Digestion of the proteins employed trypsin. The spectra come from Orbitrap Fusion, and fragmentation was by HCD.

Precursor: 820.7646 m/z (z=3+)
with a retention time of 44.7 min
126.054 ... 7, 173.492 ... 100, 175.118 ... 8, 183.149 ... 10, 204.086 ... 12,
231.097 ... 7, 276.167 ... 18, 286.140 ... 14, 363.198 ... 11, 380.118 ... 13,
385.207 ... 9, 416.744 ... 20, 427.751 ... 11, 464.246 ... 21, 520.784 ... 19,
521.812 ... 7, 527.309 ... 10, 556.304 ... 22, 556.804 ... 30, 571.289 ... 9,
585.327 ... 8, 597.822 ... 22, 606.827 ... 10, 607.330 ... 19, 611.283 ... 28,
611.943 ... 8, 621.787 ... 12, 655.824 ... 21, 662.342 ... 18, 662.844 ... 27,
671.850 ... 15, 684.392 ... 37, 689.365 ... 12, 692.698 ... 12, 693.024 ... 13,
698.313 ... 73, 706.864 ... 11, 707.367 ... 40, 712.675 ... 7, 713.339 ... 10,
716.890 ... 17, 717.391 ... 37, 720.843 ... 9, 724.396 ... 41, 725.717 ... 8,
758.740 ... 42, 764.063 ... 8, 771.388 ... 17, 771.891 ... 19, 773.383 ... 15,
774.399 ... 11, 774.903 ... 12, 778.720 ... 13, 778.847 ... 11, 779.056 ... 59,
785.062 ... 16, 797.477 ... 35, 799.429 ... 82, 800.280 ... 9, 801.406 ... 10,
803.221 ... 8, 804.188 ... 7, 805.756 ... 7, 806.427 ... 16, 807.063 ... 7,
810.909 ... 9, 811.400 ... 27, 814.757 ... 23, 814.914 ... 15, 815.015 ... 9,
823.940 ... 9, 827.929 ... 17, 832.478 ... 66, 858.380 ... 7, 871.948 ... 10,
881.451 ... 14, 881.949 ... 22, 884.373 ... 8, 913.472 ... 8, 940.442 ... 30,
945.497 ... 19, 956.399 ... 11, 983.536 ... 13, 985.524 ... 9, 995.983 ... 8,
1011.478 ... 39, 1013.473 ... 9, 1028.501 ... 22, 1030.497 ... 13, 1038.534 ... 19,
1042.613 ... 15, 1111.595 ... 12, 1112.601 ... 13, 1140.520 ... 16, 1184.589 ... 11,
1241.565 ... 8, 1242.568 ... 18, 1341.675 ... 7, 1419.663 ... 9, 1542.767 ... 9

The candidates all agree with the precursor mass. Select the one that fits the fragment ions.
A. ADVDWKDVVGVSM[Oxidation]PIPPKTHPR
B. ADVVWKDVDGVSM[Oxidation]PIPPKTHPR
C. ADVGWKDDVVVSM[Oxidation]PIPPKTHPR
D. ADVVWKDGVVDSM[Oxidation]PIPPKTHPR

B = ADVVWKDVDGVSM[Oxidation]PIPPKTHPR.

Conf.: confident
Peak identities: 799.429 (prec-CH4SO^3); 832.478 (y7); 758.740 (y20^3); 1011.478 (b9-NH3); 814.757 (prec-H2O^3); 1028.501 (b9); 881.949 (y16^2+i); 416.744 (y7^2); 945.497 (y17^2); 1038.534 (y18^2); 716.890 (y13^2); 814.914 (b15^2); 1042.613 (y9); 286.140 (b3); 881.451 (y16^2); 774.903 (y14^2+i); 774.399 (y14^2); 1184.589 (b11); 571.289 (b5); 385.207 (b4); 823.940 (y15^2); 175.118 (y1); 725.717 (y19^3); 913.472 (b8); 521.812 (y9^2)